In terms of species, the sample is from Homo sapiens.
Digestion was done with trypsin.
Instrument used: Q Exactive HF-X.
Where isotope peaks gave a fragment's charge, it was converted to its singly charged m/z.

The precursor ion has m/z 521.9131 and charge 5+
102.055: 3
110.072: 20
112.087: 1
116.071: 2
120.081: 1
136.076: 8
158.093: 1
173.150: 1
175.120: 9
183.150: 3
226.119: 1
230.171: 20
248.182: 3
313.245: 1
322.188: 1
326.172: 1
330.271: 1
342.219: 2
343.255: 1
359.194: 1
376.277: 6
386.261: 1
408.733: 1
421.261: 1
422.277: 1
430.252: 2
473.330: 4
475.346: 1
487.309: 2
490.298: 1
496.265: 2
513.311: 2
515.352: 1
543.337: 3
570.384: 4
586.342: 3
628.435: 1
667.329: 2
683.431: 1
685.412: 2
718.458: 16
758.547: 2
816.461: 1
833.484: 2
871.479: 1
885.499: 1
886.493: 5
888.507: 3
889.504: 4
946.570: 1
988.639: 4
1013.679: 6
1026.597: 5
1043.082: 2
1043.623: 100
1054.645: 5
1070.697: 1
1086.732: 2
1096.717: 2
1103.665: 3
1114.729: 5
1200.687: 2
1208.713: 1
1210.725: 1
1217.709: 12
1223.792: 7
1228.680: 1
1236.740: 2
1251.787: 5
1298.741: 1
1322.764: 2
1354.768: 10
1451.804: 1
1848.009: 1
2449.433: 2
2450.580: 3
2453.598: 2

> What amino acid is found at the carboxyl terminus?
It is lysine (K).

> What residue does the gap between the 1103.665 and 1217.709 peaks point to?
The peaks are 114.044 apart, matching asparagine (N) with residue mass 114.043.

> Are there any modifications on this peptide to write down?
Yes. Mods: a TMT 6/10/11-plex tag on the N-terminus, a TMT 6/10/11-plex tag on K5 and a TMT 6/10/11-plex tag on K16.

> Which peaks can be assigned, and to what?
376.277 y1+ +K[+229.1629] | 758.547 y4+ +LIR | 988.639 y6+ +TE | 1103.665 y7+ +D | 1217.709 y8+ +N | 1354.768 y9+ +H | 430.252 b2+ +[+229.1629]-AE | 543.337 b3+ +L | 1013.679 b5+ +IK[+229.1629] | 1114.729 b6+ +T | 1251.787 b7+ +H | 1848.009 b12+ | 515.352 y2-NH3+ | 628.435 y3-NH3+ | 1200.687 y8-NH3+ | 1096.717 b6-H2O+ | 1086.732 a6+ | 1223.792 a7+ | 102.055 imm. E | 110.072 imm. H | 112.087 imm. R-NH3 | 230.171 whole tag

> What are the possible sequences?
[+229.1629]-AELIK[+229.1629]THHNDTELIRK[+229.1629] (very high, 99%)

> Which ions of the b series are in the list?
b2, b3, b5, b6, b7 and b12.

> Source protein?
GMP synthase [glutamine-hydrolyzing] (GMPS, P49915), residues 385 to 400.

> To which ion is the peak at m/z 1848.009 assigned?
The peak at m/z 1848.009 is b12+: the first 12 residues (AELIKTHHNDTE), charge 1+.